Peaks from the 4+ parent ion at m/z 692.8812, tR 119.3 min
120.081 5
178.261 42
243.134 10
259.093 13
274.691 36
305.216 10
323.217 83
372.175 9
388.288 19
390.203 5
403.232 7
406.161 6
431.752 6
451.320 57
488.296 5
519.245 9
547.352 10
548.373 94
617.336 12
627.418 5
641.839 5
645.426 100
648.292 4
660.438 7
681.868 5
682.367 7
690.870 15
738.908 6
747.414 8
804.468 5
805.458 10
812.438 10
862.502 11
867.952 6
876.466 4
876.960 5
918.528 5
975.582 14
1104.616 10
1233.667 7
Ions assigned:
ion	m/z
Imm-F	120.08
internal-IE	243.13
internal-EE	259.09
y2++	274.69
cleaved tag	305.22
y3++	323.22
internal-IEE	372.18
internal-EFL	390.20
y4++	403.23
internal-EEF	406.16
b5++	431.75
y1	451.32
b6++	488.30
internal-IEEF	519.25
internal-NK[TMTpro]	547.35
y2	548.37
b8++	617.34
y3-H2O	627.42
y3	645.43
internal-NK[TMTpro]I	660.44
b9-H2O++	681.87
b9-H2O++ 13C	682.37
b9++	690.87
b10++	747.41
y4	805.46
b5	862.50
b6	975.58
b7	1104.62
b8	1233.67
Top candidate: TDVNK[TMTpro]IEEFLEEVLC[Carbamidomethyl]PPK[TMTpro] (0.99)
Formula: C112[13C]14H204N24[15N]4O38S | Mass error: -0.2 ppm | Matched intensity: 84% | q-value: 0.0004 | Source protein: Chloride intracellular channel protein 4 (Clic4, Q9QYB1) | Position in protein: 86-103 | Taxon: Mus musculus | Residues whose order the peaks leave open: T1-K5, E11-L14

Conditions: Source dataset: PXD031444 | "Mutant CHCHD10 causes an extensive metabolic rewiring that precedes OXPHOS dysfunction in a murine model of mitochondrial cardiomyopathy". The sample was sourced from Mus musculus. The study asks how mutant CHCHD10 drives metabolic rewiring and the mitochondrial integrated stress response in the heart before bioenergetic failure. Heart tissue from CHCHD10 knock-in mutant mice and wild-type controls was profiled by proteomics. Sample details: material: heart. Proteins were cut into peptides with trypsin. Acquisition: HCD on Orbitrap Fusion Lumos.